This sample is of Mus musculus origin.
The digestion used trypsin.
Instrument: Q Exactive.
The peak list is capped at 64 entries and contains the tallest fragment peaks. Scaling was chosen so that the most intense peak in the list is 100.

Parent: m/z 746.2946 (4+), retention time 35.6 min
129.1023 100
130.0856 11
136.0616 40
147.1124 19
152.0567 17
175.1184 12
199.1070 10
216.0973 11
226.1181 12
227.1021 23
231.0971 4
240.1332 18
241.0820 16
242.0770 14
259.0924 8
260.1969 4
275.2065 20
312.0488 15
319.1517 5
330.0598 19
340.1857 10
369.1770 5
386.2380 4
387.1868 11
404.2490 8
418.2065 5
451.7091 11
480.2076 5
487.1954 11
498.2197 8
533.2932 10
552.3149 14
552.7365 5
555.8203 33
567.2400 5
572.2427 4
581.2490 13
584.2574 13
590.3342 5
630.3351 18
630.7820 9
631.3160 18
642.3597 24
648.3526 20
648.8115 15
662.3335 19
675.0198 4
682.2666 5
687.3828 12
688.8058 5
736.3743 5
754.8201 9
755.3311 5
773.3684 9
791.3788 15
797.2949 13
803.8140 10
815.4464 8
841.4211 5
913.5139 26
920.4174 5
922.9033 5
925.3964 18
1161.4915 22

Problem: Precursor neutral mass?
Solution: Multiplying (m/z − 1.00728) by 4 gives a neutral mass of 2981.149 Da.

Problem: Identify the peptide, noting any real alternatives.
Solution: EEKES[Phospho]DDKPEIEDVGS[Phospho]DEEEEEKK (prob. 99%)

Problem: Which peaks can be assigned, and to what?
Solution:
y1-H2O	129.1023
y10-H3PO4	1161.4915
y2	275.2065
y5	662.3335
y1	147.1124
b2-H2O	241.0820
y6	791.3788
PEIED internal	584.2574
y10-H3PO4(2+)	581.2490
y7-H2O(2+)	451.7091
b3	387.1868
y1-NH3	130.0856
b13-H2O(2+)	803.8140
PEI internal	340.1857
y4	533.2932
y11-H3PO4(2+)	630.7820
y6-H2O	773.3684
b4-H2O	498.2197
b2	259.0924
y3	404.2490
b11-NH3(2+)	682.2666
y7	920.4174
b3-H2O	369.1770
y9-H3PO4(2+)	552.7365
a2	231.0971
y3-H2O	386.2380

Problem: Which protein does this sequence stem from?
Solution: Heat shock protein HSP 90-alpha (Hsp90aa1, P07901), residues 248 to 271.

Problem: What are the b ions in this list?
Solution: b2 and b3.